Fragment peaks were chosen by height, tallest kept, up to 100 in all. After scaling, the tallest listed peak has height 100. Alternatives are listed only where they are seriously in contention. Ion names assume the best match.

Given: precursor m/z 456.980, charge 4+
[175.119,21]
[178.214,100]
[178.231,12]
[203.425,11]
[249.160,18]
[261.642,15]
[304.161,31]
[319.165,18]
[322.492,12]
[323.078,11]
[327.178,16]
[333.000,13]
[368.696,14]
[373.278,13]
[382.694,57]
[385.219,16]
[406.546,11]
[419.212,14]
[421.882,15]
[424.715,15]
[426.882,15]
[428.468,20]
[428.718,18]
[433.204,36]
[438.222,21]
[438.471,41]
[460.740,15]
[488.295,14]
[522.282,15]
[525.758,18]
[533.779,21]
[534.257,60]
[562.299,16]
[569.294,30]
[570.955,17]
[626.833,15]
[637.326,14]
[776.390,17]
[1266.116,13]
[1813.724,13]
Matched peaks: y1 = 175.119; y2 = 304.161; y3 = 433.204; y4 = 534.257; y5 = 776.390; b3 = 385.219; b4 = 522.282; b4++ = 261.642; b6++ = 382.694; b8++ = 460.740; b10-H2O++ = 637.326
Top candidate: RVEHNQVGEK(gg)TEER
Conf.: high
Modified residues: a diglycine remnant of ubiquitin on K10
Molecular formula: C73H121N27O28
Calculated mass: 1823.8874 Da
Intensity explained: 35%
Backbone bonds with an ion: 9 of 13
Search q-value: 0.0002
Protein's organism: Homo sapiens
Neutral mass: 1823.891 Da
Residues the ladder does not order: R1-E3, N5-Q6, V7-G8

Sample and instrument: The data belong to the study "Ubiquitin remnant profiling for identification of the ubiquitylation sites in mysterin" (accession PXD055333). The sample was taken from Homo sapiens. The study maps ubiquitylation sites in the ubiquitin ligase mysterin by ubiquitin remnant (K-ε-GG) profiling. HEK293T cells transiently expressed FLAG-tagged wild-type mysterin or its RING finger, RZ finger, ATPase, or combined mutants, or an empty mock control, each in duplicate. Recorded for this sample: strain: HEK293T; material: cells; genotype: mysterin wild type overexpression; extract: K-ε-GG ubiquitin remnant peptide enrichment. Digestion was done with trypsin. Tandem mass spectra were obtained on Orbitrap Fusion Lumos by means of HCD fragmentation.